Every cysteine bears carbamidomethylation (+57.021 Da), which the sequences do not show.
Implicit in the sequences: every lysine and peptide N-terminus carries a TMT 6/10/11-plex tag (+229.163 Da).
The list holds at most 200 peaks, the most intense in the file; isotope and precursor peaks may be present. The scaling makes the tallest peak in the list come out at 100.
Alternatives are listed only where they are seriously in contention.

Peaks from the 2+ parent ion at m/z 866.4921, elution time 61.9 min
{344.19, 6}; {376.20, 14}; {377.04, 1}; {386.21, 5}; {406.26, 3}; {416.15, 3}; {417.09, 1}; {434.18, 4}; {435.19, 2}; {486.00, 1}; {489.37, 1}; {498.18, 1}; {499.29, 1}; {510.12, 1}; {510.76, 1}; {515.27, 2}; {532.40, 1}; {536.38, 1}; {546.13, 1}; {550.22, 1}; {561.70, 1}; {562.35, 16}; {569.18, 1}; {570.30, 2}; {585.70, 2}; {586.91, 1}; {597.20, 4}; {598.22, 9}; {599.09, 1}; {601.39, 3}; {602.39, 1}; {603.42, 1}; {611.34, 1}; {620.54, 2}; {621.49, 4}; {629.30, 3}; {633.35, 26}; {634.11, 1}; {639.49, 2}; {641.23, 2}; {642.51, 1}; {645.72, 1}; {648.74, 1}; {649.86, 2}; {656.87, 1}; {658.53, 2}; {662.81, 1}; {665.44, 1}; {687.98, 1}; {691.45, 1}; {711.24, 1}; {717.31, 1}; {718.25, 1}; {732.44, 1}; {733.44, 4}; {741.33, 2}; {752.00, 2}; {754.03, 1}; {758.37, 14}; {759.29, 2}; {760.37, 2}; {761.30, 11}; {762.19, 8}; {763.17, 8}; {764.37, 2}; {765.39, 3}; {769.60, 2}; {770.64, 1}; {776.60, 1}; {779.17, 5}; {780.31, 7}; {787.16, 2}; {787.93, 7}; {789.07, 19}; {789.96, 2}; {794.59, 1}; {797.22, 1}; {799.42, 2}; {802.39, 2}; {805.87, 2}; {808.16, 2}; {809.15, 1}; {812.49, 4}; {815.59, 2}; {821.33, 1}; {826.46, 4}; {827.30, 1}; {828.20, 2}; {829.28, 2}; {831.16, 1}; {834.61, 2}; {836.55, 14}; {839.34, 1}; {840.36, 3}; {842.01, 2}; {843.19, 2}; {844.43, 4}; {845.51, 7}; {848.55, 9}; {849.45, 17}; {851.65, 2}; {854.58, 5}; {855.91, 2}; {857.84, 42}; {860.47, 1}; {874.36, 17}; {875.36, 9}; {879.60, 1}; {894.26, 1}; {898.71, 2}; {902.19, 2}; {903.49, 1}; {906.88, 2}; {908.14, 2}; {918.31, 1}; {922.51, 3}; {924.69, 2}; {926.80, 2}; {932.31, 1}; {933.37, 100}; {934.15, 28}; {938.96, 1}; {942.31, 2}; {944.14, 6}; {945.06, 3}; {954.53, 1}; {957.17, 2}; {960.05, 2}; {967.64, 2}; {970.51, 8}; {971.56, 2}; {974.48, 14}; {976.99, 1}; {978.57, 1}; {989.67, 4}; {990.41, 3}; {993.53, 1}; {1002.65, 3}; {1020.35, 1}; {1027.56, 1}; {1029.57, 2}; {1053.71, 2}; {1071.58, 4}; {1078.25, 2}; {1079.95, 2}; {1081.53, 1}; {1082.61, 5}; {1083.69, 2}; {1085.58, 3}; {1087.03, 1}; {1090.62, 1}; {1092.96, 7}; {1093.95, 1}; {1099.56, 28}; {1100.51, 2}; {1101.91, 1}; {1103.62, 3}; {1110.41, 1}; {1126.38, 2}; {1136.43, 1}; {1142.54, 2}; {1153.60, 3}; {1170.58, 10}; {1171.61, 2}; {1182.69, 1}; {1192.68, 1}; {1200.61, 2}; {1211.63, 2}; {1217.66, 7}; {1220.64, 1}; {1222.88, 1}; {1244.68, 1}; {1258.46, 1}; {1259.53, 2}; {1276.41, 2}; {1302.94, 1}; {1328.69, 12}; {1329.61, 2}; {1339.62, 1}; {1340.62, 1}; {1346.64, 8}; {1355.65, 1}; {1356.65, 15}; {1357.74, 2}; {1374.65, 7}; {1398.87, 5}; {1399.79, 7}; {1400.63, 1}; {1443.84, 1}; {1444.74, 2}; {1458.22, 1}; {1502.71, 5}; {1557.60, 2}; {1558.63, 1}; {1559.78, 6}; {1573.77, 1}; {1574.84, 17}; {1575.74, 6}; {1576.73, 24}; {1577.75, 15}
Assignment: RENEVLEAWK (99%)
Calculated monoisotopic mass: 1730.9721 Da
Error: -1.4 ppm
Intensity explained: 29%
Bond coverage: 8 of 9
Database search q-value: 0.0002
Taxon: Homo sapiens
Assignments: p-H2O 2+ = 857.84 | b7 = 1099.56 | y3 = 633.35 | y2 = 562.35 | b9 = 1356.65 | b4 = 758.37 | y6 = 974.48 | y1 = 376.20 | y9-H2O or a9 = 1328.69 | b8 = 1170.58 | y9 = 1346.64 | b6 = 970.51 | y8 = 1217.66 | b7-NH3 = 1082.61 | b1 = 386.21 | a7 = 1071.58 | b5-NH3 = 840.36 | b3 = 629.30 | y7 = 1103.62 | b8-NH3 = 1153.60 | a3 = 601.39 | y7-H2O = 1085.58 | b2 = 515.27 | b9 M+1 = 1357.74 | b7 M+1 = 1100.51 | b4 M+1 = 759.29 | b7-NH3 M+1 = 1083.69 | b6 M+1 = 971.56 | b8 M+1 = 1171.61 | y1 M+1 = 377.04

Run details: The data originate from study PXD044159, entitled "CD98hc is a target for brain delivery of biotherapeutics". Taxon: Homo sapiens. For digestion, trypsin was used. Fragment spectra were generated by CID and measured on Orbitrap Fusion. Expect fragment mass errors of up to 0.5 m/z.